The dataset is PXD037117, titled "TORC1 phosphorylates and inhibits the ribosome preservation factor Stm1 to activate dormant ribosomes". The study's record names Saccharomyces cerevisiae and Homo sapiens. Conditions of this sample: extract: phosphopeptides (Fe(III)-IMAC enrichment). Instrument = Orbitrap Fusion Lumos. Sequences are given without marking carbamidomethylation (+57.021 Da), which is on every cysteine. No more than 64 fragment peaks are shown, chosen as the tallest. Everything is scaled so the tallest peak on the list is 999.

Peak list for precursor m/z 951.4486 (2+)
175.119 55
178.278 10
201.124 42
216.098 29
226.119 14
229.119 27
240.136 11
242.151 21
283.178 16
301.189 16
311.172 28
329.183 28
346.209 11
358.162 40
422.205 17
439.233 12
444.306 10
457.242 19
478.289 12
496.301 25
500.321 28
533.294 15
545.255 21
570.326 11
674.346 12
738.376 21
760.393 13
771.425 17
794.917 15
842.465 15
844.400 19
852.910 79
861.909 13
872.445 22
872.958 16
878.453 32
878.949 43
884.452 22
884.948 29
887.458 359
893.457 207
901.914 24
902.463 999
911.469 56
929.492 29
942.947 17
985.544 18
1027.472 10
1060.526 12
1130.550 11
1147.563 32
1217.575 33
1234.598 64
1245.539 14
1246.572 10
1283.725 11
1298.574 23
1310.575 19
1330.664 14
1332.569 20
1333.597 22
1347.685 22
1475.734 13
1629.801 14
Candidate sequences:
- AGSLQLSSMSAGNSS[+79.9663]LRR | 55%
- AGSLQLSSMSAGNS[+79.9663]SLRR | 45%
Peak identities, taking the likeliest candidate:
* 175.119 = y1
* 444.306 = y3
* 1027.472 = y9
* 1245.539 = y11
* 1332.569 = y12
* 216.098 = b3
* 329.183 = b4
* 457.242 = b5
* 570.326 = b6
* 771.425 = y7-H3PO4
* 842.465 = y8-H3PO4
* 929.492 = y9-H3PO4
* 1060.526 = y10-H3PO4
* 1147.563 = y11-H3PO4
* 1234.598 = y12-H3PO4
* 1347.685 = y13-H3PO4
* 674.346 = y13-H3PO4^2
* 1475.734 = y14-H3PO4
* 738.376 = y14-H3PO4^2
* 794.917 = y15-H3PO4^2
* 311.172 = b4-H2O
* 439.233 = b5-H2O
* 1629.801 = b17-H3PO4
* 301.189 = a4
* 902.463 = p-H3PO4^2
* 201.124 = int(SL)
* 242.151 = int(LQ)